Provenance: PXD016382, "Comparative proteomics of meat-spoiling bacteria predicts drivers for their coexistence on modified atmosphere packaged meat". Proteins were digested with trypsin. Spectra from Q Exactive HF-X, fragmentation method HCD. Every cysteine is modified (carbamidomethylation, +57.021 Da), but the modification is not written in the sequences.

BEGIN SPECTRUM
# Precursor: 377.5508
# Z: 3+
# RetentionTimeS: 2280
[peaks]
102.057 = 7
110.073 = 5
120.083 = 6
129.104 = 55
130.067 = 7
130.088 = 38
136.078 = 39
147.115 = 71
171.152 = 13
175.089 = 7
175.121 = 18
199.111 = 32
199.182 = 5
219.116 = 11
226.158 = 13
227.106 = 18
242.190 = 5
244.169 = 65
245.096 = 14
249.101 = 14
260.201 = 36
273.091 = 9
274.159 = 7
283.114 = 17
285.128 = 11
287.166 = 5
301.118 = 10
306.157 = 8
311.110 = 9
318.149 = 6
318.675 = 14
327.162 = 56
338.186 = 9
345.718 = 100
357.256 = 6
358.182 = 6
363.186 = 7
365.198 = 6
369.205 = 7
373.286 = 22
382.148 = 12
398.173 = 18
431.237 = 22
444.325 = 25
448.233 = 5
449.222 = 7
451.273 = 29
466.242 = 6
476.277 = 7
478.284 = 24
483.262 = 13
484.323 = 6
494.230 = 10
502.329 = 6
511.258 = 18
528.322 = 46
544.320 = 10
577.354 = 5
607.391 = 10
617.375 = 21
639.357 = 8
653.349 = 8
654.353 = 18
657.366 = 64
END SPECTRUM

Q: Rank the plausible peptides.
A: QHVTYEILK, almost certain, 99%

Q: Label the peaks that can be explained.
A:
* 147.12 = y1
* 260.20 = y2
* 373.29 = y3
* 502.33 = y4
* 365.20 = b3
* 466.24 = b4
* 129.10 = y1-18
* 130.09 = y1-17
* 242.19 = y2-18
* 484.32 = y4-18
* 249.10 = b2-17
* 448.23 = b4-18
* 449.22 = b4-17
* 306.16 = b5-18^2
* 338.19 = int HVT
* 102.06 = imm E
* 110.07 = imm H
* 136.08 = imm Y